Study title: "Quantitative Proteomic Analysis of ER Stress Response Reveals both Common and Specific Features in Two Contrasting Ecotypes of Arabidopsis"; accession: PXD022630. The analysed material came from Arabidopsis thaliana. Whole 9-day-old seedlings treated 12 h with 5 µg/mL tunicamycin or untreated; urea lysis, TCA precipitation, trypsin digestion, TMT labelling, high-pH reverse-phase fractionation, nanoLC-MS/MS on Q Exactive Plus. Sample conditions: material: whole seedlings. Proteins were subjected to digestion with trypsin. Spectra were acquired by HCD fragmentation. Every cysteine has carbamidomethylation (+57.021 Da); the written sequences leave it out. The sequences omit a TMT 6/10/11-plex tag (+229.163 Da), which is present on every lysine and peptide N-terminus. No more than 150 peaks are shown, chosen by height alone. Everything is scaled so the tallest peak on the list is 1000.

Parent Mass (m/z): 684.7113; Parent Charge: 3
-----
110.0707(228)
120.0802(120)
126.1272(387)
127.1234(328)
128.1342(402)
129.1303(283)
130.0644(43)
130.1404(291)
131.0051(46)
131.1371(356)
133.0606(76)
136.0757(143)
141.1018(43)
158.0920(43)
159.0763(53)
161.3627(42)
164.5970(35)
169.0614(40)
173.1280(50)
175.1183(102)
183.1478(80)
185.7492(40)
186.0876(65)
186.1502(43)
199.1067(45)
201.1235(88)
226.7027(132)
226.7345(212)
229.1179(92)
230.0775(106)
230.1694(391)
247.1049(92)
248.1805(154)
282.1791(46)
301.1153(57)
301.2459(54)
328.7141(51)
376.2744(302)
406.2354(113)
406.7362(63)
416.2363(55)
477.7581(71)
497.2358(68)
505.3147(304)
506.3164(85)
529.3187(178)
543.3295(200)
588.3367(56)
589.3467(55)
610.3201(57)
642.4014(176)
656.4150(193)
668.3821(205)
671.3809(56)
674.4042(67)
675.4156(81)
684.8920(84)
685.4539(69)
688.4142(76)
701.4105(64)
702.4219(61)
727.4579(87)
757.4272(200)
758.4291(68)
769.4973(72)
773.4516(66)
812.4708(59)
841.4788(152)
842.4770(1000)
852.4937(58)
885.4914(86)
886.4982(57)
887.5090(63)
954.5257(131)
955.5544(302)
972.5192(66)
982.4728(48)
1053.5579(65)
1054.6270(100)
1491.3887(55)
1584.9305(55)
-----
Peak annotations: 126.1272 (reporter), 127.1234 (reporter), 128.1342 (reporter), 129.1303 (reporter), 130.1404 (reporter), 131.1371 (reporter), 136.0757 (imm. Y), 230.1694 (cleaved tag), 376.2744 (y1+), 416.2363 (b2+), 505.3147 (y2+), 506.3164 (y2+ 13C), 529.3187 (b3+), 642.4014 (b4+), 668.3821 (y3+), 757.4272 (b5+), 758.4291 (b5+ 13C), 852.4937 (y5+), 885.4914 (b6+), 886.4982 (b6+ 13C), 887.5090 (b6+ 13C2), 972.5192 (b7+)
Likeliest peptide: DALLDQSLDALYEK
Estimated probability: 99%
Modifications: only the fixed ones; Molecular formula: C86[13C]8H152N18[15N]2O30; Calculated mass: 2051.1192 Da; Precursor error: -3.5 ppm; Cleavages seen: 10 of 13; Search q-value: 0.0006